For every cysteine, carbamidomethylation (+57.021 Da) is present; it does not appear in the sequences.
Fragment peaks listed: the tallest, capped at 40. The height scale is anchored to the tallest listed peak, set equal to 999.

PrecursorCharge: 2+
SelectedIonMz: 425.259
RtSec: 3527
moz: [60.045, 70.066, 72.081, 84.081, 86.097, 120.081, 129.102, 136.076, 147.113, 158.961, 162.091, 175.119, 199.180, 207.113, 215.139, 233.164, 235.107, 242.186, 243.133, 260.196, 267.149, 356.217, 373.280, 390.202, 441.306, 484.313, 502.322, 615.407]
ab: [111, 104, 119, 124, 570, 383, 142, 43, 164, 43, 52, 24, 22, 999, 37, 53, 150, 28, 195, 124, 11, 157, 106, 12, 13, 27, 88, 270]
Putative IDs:
1. SFLELIK	fair
2. AYLEIIK	speculative
Fragment assignments for the leading candidate:
ion	m/z
a(1)	60.045
Imm-K-NH3	84.081
Imm-L/I	86.097
Imm-F	120.081
y(1)-H2O	129.102
y(1)	147.113
a(2)	207.113
LE-CO internal	215.139
b(2)	235.107
y(2)-H2O	242.186
LE internal	243.133
y(2)	260.196
LEL internal	356.217
y(3)	373.280
FLE internal	390.202
y(4)-H2O	484.313
y(4)	502.322
y(5)	615.407

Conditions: Cleavage enzyme: trypsin. Instrument of acquisition: Q Exactive HF.